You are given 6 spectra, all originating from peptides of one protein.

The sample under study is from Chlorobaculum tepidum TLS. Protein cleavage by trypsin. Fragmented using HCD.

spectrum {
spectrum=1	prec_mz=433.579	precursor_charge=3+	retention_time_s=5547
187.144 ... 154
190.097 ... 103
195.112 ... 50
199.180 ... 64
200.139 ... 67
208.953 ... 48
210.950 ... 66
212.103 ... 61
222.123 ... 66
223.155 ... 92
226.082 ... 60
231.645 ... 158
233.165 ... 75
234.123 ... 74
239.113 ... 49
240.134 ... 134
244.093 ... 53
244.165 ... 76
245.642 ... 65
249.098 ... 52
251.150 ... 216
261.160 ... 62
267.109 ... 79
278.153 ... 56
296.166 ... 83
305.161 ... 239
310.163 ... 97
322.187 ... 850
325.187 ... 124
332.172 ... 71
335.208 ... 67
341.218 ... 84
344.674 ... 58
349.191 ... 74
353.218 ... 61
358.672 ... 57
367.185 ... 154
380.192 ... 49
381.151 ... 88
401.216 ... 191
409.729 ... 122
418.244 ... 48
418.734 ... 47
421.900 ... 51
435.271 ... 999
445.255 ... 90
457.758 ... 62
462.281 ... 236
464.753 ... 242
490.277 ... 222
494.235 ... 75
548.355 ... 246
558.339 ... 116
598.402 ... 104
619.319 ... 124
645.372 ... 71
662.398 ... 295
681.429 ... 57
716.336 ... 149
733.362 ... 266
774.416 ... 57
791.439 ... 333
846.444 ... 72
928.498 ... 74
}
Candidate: EKLHENIIFR, 0.99
Assigned peaks:
322.187 y2
435.271 y3
548.355 y4
662.398 y5
791.439 y6
928.498 y7
464.753 y7++
305.161 y2-NH3
418.244 y3-NH3
645.372 y5-NH3
774.416 y6-NH3
240.134 b2-H2O
353.218 b3-H2O
490.277 b4-H2O
245.642 b4-H2O++
619.319 b5-H2O
310.163 b5-H2O++
733.362 b6-H2O
367.185 b6-H2O++
846.444 b7-H2O
223.155 int(LH-CO)
226.082 int(EN-H2O)
233.165 int(IF-CO)
239.113 int(HE-CO)
244.093 int(EN)
249.098 int(HE-H2O)
251.150 int(LH)
261.160 int(IF)
267.109 int(HE)
341.218 int(NII)
380.192 int(LHE)
381.151 int(HEN)
494.235 int(LHEN)

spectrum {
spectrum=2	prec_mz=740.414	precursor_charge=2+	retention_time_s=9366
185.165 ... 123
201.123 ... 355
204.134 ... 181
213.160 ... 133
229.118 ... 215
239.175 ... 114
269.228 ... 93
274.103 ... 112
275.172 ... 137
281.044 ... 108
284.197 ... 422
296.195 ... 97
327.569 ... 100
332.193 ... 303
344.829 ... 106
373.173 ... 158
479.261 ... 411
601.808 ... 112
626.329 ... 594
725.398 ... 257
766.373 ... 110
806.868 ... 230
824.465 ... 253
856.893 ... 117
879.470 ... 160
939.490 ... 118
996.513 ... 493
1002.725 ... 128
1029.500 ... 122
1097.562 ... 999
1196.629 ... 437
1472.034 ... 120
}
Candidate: LGIVTGDVVFFGAGK, 0.99
Assigned peaks:
204.134 y2
275.172 y3
332.193 y4
479.261 y5
626.329 y6
725.398 y7
824.465 y8
939.490 y9
996.513 y10
1097.562 y11
1196.629 y12
284.197 b3
185.165 int(IV-CO)
201.123 int(VT)
213.160 int(IV)
274.103 int(TGD)
373.173 int(VTGD)

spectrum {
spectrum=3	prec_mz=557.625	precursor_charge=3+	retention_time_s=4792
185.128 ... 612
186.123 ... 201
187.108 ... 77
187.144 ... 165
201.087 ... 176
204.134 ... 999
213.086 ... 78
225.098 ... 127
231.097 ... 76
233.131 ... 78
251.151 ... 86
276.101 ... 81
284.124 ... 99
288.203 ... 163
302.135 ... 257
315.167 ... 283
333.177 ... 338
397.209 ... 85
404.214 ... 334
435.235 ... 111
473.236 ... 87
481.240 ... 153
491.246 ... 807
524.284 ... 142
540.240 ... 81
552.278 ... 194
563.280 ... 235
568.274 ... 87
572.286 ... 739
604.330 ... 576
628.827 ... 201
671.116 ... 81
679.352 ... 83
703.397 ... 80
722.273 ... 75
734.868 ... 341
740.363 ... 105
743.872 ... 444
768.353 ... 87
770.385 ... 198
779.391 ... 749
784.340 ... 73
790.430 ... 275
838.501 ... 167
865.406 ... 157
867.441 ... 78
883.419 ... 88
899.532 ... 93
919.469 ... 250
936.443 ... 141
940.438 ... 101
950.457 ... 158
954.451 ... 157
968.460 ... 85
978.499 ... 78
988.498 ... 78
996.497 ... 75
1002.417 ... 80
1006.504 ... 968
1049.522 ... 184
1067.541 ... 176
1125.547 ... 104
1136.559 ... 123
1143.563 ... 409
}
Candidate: LAETLHSESVISAEGK, 0.99
Assigned peaks:
204.134 y2
333.177 y3
404.214 y4
491.246 y5
604.330 y6
703.397 y7
790.430 y8
919.469 y9
1006.504 y10
1143.563 y11
572.286 y11++
628.827 y12++
679.352 y13++
743.872 y14++
779.391 y15++
185.128 b2
968.460 b9
1067.541 b10
186.123 y2-H2O
187.108 y2-NH3
315.167 y3-H2O
473.236 y5-H2O
988.498 y10-H2O
1125.547 y11-H2O
563.280 y11-H2O++
734.868 y14-H2O++
770.385 y15-H2O++
397.209 b4-H2O
950.457 b9-H2O
1049.522 b10-H2O
201.087 int(AE)
213.086 int(ET-H2O)
225.098 int(HS)
231.097 int(ET)
251.151 int(LH)
284.124 int(AET-H2O)
302.135 int(AET)
481.240 int(ETLH)

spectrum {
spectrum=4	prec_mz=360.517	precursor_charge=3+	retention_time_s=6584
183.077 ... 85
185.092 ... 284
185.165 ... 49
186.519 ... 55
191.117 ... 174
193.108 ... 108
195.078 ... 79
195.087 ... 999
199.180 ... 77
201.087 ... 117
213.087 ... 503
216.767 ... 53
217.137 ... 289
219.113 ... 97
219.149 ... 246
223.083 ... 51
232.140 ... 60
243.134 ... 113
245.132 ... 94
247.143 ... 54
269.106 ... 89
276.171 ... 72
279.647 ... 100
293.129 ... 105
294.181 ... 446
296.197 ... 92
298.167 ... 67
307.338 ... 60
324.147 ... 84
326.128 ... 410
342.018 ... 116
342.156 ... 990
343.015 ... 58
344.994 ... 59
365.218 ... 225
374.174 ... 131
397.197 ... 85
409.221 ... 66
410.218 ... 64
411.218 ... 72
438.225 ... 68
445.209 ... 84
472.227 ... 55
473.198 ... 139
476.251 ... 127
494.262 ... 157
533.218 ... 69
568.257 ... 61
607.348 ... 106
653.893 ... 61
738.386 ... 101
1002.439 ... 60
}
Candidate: FGHMIEAFK, 0.99
Assigned peaks:
294.181 y2
365.218 y3
494.262 y4
607.348 y5
738.386 y6
438.225 y7++
342.156 b3
473.198 b4
276.171 y2-H2O
476.251 y4-H2O
324.147 b3-H2O
326.128 int(GHM)
374.174 int(MIE)
445.209 int(MIEA)

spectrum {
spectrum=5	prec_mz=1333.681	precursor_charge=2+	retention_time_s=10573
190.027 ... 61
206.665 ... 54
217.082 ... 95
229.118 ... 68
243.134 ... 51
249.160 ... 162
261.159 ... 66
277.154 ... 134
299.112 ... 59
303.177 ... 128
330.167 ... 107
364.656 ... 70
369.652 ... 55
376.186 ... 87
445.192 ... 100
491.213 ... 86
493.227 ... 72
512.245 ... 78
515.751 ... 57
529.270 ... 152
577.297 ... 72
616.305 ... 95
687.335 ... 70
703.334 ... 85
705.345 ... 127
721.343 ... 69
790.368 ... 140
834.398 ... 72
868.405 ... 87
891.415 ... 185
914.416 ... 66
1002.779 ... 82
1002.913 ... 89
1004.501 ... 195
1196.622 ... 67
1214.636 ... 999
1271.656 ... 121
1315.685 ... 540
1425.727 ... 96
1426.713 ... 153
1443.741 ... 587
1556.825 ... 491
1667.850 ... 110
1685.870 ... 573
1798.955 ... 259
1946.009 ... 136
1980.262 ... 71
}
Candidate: YLTDLDFIEIQTPILTSSSPEGAR, 0.99
Assigned peaks:
303.177 y3
529.270 y5
616.305 y6
703.334 y7
790.368 y8
891.415 y9
1004.501 y10
1214.636 y12
1315.685 y13
1443.741 y14
1556.825 y15
1685.870 y16
1798.955 y17
1946.009 y18
277.154 b2
493.227 b4
721.343 b6
868.405 b7
512.245 y5-NH3
1196.622 y12-H2O
1425.727 y14-H2O
1426.713 y14-NH3
1667.850 y16-H2O
249.160 a2
217.082 int(TD)
229.118 int(DL)
243.134 int(IE)
261.159 int(FI)
330.167 int(LTD)
376.186 int(LDF)
445.192 int(TDLD)
491.213 int(DLDF)

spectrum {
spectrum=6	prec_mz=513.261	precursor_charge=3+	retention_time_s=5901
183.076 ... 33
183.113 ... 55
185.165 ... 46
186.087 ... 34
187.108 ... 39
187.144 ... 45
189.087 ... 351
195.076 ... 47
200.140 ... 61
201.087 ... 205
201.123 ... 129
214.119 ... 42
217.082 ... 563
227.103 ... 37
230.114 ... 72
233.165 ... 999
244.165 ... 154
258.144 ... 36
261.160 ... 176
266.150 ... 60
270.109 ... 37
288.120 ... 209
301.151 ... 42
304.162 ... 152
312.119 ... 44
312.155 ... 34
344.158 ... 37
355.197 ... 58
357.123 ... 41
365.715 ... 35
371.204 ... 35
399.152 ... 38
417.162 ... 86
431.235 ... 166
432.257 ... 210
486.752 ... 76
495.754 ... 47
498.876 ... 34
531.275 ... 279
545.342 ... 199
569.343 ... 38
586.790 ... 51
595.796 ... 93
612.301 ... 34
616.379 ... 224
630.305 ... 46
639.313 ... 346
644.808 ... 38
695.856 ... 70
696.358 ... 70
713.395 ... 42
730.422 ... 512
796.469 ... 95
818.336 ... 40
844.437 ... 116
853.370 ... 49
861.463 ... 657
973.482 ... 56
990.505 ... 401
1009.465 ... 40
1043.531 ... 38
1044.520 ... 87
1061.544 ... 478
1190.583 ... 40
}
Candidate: FLSEAEMNALKER, 0.99
Assigned peaks:
304.162 y2
432.257 y3
545.342 y4
616.379 y5
730.422 y6
365.715 y6++
861.463 y7
431.235 y7++
990.505 y8
495.754 y8++
1061.544 y9
531.275 y9++
1190.583 y10
595.796 y10++
639.313 y11++
695.856 y12++
261.160 b2
713.395 y6-NH3
844.437 y7-NH3
973.482 y8-NH3
486.752 y8-H2O++
1043.531 y9-H2O
1044.520 y9-NH3
586.790 y10-H2O++
630.305 y11-H2O++
233.165 a2
183.076 int(EA-H2O)
183.113 int(LS-H2O)
186.087 int(NA)
189.087 int(SE-CO)
201.087 int(EA)
201.123 int(LS)
217.082 int(SE)
258.144 int(KE)
270.109 int(SEA-H2O)
288.120 int(SEA)
417.162 int(SEAE)
696.358 y12++ 13C

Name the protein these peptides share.
Aspartate--tRNA(Asp/Asn) ligase (aspS, Q8KCT7).

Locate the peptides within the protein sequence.
LAETLHSESVISAEGK (73-88), EKLHENIIFR (148-157), YLTDLDFIEIQTPILTSSSPEGAR (167-190), FLSEAEMNALKER (384-396), LGIVTGDVVFFGAGK (397-411), FGHMIEAFK (527-535).

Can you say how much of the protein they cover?
14% of the sequence (87 out of 603 residues).